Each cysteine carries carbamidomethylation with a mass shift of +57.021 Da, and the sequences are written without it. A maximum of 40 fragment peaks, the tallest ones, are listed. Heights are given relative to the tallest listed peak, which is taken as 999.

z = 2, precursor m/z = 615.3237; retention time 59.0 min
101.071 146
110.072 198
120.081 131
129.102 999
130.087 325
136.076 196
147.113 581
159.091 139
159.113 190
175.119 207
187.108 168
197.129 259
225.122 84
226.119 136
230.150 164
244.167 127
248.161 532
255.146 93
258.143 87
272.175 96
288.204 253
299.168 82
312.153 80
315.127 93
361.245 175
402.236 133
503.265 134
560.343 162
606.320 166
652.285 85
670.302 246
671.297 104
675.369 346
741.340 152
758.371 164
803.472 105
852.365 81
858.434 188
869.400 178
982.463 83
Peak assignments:
mz,ion
129.10,y1-H2O
147.11,y1
248.16,y2
675.37,y6
130.09,y1-NH3
197.13,a2
670.30,b6
869.40,b8
361.25,y3
606.32,p-H2O^2
230.15,y2-H2O
560.34,y5
741.34,b7
101.07,Imm-Q
503.27,y9^2
402.24,y7^2
803.47,y7
652.29,b6-H2O
225.12,b2
852.37,b8-NH3
312.15,b3
Putative peptide: (pyro)-QLSDKDAQLTK - 99%
Elemental formula: C52H88N14O20
Monoisotopic mass: 1228.6299 Da
Error: +2.4 ppm
Explained intensity: 65%
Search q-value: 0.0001
From protein: Uncharacterized protein (DPMN_088340, A0A9D4QX75)
Location: 565-575
Neutral mass: 1228.633 Da

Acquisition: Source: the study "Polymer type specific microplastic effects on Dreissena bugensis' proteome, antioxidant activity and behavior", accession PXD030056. Sampled organism(s): Dreissena rostriformis bugensis. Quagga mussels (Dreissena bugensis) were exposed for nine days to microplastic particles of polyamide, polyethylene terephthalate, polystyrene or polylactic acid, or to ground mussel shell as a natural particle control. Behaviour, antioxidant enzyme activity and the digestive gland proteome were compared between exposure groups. The sample: material: digestive gland. Proteins were digested with trypsin. Source instrument: Q Exactive HF-X.